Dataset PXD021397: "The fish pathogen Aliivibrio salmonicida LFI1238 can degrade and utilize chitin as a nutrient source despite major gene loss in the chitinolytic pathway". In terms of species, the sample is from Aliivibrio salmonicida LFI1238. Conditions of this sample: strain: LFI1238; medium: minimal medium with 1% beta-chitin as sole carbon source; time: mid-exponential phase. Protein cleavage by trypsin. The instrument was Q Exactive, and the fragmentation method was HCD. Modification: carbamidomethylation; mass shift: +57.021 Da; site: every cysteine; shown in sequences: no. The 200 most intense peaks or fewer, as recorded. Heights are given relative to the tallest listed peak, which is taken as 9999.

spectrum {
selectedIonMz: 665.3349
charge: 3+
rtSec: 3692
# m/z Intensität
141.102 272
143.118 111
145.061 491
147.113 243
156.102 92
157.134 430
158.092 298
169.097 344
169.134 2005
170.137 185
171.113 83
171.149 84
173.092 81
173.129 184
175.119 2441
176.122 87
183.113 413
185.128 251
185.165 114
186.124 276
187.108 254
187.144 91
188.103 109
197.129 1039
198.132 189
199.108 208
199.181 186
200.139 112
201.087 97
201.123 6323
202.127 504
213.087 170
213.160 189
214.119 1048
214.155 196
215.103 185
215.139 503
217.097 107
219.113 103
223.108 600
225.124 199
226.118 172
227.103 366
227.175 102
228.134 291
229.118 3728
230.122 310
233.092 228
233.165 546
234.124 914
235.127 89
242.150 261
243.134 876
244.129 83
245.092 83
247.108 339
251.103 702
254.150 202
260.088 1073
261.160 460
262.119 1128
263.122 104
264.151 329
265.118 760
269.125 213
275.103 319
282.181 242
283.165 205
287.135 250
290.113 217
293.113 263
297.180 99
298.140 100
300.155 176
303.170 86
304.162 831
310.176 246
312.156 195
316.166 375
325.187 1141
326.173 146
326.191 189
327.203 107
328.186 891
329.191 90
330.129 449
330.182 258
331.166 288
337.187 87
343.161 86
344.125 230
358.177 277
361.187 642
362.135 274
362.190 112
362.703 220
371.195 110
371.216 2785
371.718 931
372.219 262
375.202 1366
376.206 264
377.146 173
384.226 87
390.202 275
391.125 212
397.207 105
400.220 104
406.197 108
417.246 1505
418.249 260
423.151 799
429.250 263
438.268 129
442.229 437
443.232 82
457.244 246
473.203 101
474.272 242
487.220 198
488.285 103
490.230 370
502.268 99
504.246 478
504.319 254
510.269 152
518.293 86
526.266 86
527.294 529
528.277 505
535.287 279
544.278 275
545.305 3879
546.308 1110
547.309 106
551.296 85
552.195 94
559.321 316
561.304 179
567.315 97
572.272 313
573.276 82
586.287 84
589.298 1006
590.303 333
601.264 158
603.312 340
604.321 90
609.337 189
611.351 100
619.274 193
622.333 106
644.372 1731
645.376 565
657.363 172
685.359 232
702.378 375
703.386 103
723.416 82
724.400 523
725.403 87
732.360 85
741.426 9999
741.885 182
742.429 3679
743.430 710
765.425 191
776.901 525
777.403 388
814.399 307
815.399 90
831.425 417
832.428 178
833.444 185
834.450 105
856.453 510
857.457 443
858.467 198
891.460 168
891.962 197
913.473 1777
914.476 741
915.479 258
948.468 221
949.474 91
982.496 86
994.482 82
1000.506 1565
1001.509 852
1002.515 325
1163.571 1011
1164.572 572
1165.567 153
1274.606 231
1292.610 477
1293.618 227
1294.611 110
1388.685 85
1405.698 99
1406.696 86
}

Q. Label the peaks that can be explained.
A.
y1	175.119
y2	304.162
y3	417.246
y4	545.305
y5	644.372
y6	741.426
y6++	371.216
y7	856.453
y8	913.473
y8++	457.244
y9	1000.506
y10	1163.571
y11	1292.610
y12	1405.698
b2	229.118
b3	328.186
b4	442.229
b5	589.298
b6	702.378
b7	831.425
b8	994.482
y1-NH3	158.092
y2-NH3	287.135
y3-NH3	400.220
y4-H2O	527.294
y4-NH3	528.277
y4-H2O++	264.151
y6-H2O	723.416
y6-NH3	724.400
y6-NH3++	362.703
y9-H2O	982.496
y11-H2O	1274.606
b3-H2O	310.176
b5-NH3	572.272
b6-NH3	685.359
b7-NH3	814.399
a2	201.123
a5	561.304
int(SG)	145.061
int(PV-CO)	169.134
int(LV-CO)	185.165
int(VN-CO)	186.124
int(PV)	197.129
int(VQ-CO)	200.139
int(DP)	213.087
int(LV)	213.160
int(VN)	214.119
int(QL-CO)	214.155
int(LE-CO)	215.139
int(YS-CO)	223.108
int(LE-H2O)	225.124
int(VQ)	228.134
int(YS-H2O)	233.092
int(FL-CO)	233.165
int(NF-CO)	234.124
int(QL)	242.150
int(LE)	243.134
int(YS)	251.103
int(SGD)	260.088
int(FL)	261.160
int(NF)	262.119
int(EY-CO)	265.118
int(EY-H2O)	275.103
int(EY)	293.113
int(DPV)	312.156
int(PVQ)	325.187
int(LVN)	327.203
int(VNF)	361.187
int(QLE)	371.195
int(NFL)	375.202
int(FLE)	390.202
int(LEY)	406.197
int(YSGD)	423.151
int(PVQL)	438.268
int(LVNF)	474.272
int(NFLE)	504.246
int(PVQLE)	567.315
int(PV-CO) 13C	170.137
y1 13C	176.122
int(PV) 13C	198.132
a2 13C	202.127
b2 13C	230.122
int(NF-CO) 13C	235.127
int(NF) 13C	263.122
int(PVQ) 13C	326.191
b3 13C	329.191
int(VNF) 13C	362.190
y6++ 13C	371.718
y6++ 13C2	372.219
int(NFL) 13C	376.206
y3 13C	418.249
b4 13C	443.232
y4 13C	546.308
y4 13C2	547.309
b5-NH3 13C	573.276
b5 13C	590.303
y5 13C	645.376
b6 13C	703.386
y6-NH3 13C	725.403
y6 13C	742.429
y6 13C2	743.430
b7-NH3 13C	815.399
b7 13C	832.428
y7 13C	857.457
y7 13C2	858.467
y8 13C	914.476
y8 13C2	915.479
y9 13C	1001.509
y9 13C2	1002.515
y10 13C	1164.572
y10 13C2	1165.567
y11 13C	1293.618
y11 13C2	1294.611
y12 13C	1406.696

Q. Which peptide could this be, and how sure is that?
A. DLVNFLEYSGDPVQLER 99%

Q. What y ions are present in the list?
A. y1, y2, y3, y4, y5, y6, y7, y8, y9, y10, y11 and y12.

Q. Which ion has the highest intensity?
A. At m/z 741.426: y6, corresponding to the last 6 residues (PVQLER), charge 1+.

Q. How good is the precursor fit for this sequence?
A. Since the calculated m/z is 665.3337, the error works out to +1.8 ppm.